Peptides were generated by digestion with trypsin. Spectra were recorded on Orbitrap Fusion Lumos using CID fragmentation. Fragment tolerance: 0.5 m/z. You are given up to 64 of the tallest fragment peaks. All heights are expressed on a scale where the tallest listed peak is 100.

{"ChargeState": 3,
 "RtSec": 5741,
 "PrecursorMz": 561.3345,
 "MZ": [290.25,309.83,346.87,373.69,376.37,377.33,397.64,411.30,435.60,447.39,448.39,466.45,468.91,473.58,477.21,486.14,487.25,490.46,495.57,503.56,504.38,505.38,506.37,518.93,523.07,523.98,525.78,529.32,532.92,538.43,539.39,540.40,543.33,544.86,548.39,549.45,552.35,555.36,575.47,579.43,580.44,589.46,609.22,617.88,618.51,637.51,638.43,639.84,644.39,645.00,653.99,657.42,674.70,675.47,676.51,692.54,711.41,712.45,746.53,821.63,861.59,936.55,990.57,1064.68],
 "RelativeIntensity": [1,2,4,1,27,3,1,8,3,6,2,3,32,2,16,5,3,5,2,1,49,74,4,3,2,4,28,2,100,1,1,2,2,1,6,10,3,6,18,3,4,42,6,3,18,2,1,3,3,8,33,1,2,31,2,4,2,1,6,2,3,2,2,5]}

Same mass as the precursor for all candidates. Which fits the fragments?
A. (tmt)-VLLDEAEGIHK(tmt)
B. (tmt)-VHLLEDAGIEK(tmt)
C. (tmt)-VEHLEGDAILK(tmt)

Candidate B. Series b and y, matched ions: 4 for A, 26 for B and 5 for C.

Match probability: 0.99
Assigned peaks: {"y3²⁺": 309.83, "b4²⁺": 346.87, "y1": 376.37, "y1 M+1": 377.33, "b5²⁺": 411.30, "b2": 466.45, "b6²⁺": 468.91, "b7²⁺": 504.38, "y2": 505.38, "y2 M+1": 506.37, "b8-H2O²⁺": 523.98, "b8²⁺": 532.92, "y8²⁺": 552.35, "b3": 579.43, "b9-H2O²⁺": 580.44, "b9²⁺": 589.46, "y3": 618.51, "b10-H2O²⁺": 645.00, "b10²⁺": 653.99, "y4": 675.47, "y4 M+1": 676.51, "b4": 692.54, "y5": 746.53, "b5": 821.63, "y6": 861.59, "b6": 936.55, "y7": 990.57, "b8": 1064.68}